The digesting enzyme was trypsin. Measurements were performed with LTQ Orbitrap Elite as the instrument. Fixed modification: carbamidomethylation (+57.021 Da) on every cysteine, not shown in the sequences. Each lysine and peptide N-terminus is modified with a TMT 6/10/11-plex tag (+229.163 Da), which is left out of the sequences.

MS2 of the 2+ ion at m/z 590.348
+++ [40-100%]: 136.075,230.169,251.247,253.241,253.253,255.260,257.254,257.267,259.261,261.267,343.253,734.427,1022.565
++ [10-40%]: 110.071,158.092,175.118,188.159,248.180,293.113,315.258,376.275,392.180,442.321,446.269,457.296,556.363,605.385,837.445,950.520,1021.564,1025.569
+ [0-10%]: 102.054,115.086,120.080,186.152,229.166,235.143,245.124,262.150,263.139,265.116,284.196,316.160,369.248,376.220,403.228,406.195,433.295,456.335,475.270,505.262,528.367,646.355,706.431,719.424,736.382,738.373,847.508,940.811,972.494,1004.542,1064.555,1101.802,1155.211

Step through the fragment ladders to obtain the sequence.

The precursor's neutral mass is 1178.681 Da, given m/z 590.348 and charge 2+.

The y series goes from the C-terminus, and its starting value is water plus a proton (19.018):
y1 175.118: +156.100 = R
y2 262.150: +87.032 = S
y4 446.269: +184.119 = perhaps A + L/I (order unknown)
y6 738.373: +292.104 = perhaps E + Y (order unknown)
y7 837.445: +99.072 = V
MH+ exceeds the last y ion by 342.24, corresponding to L/I with the terminal +229.16

b ladder as read from the N-terminus, with a proton (1.007) as the base:
b1 343.253: +342.246 = L/I with the terminal +229.16
b2 442.321: +99.068 = V
b3 605.385: +163.064 = Y
b4 734.427: +129.042 = E
b5 847.508: +113.081 = L/I
From the end of the b ladder to the whole peptide (MH+, less water): 314.17 = a stretch of undetermined residues

Given the precursor mass, the b ion at 847.508 and the y ion at 262.150 break bonds that are 71.04 apart: A

This spectrum was matched to LVYELASR, which has a computed mass of 1178.686 Da. The steps do not tell L from I, so the letters chosen there are not shown by the ladders.

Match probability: 99%
Annotated peaks:
m/z 102.054: immonium E
m/z 136.075: immonium Y
m/z 158.092: y1-17
m/z 175.118: y1
m/z 230.169: whole tag
m/z 245.124: y2-17
m/z 262.150: y2
m/z 315.258: a1
m/z 316.160: y3-17
m/z 343.253: b1
m/z 392.180: int. VYE
m/z 406.195: int. YEL
m/z 442.321: b2
m/z 446.269: y4
m/z 505.262: int. VYEL
m/z 605.385: b3
m/z 706.431: a4
m/z 734.427: b4
m/z 738.373: y6
m/z 837.445: y7
m/z 847.508: b5